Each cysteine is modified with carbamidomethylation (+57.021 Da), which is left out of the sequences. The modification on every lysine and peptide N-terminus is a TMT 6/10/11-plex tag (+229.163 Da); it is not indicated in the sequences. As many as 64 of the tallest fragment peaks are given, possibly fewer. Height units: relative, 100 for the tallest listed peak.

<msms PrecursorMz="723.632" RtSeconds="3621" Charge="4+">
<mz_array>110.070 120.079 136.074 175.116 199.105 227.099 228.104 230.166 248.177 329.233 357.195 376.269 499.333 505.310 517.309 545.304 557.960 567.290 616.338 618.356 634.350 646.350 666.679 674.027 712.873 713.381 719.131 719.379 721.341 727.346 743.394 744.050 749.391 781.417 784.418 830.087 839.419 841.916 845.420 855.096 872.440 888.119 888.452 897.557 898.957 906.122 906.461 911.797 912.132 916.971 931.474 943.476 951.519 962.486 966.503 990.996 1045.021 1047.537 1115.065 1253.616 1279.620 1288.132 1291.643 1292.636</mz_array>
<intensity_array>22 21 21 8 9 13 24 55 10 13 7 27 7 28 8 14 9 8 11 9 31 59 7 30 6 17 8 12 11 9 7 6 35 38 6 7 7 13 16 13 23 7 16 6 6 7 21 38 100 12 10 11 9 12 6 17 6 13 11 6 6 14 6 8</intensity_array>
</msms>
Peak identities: 120.079 (imm. F), 199.105 (int(EP-CO)), 227.099 (int(EP)), 230.166 (tag ion), 329.233 (b1), 376.269 (y1), 505.310 (y2), 517.309 (b3), 545.304 (y11+++), 567.290 (b13+++), 616.338 (y3-H2O), 618.356 (a4), 634.350 (y3), 646.350 (b4), 666.679 (b16+++), 674.027 (y15+++), 719.131 (parent-H2O++++), 719.379 (parent-NH3++++), 743.394 (b5), 749.391 (y17+++), 781.417 (y4), 839.419 (b20+++), 841.916 (b13-NH3++), 855.096 (y20+++), 872.440 (b6), 916.971 (y13-NH3++), 943.476 (b7), 951.519 (y6), 962.486 (b15-NH3++), 966.503 (y14-NH3++), 990.996 (b16-NH3++), 1047.537 (b17-NH3++), 1115.065 (y17-NH3++)
Potential peptides:
1. VTSEPEAVSERREIQGLFEEK (confidence 0.99)
Modifications: only the fixed ones
Monoisotopic mass: 2890.5442 Da
Share of listed intensity explained: 57%
Cleavages seen: 14 of 20
Protein match: Microtubule-associated protein 2 (Map2, P20357)
Position in protein: 518-538
Species: Mus musculus
Observed mass: 2890.499 Da

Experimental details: The sample was prepared from Mus musculus. Conditions of this sample: run type: fraction series; material: striatum; mixed conditions: vehicle + L-dopa and sitagliptin + L-dopa; fraction: fraction 11. Proteolysis: trypsin. The fragmentation method was HCD, and the measurements were made on Orbitrap Exploris 240.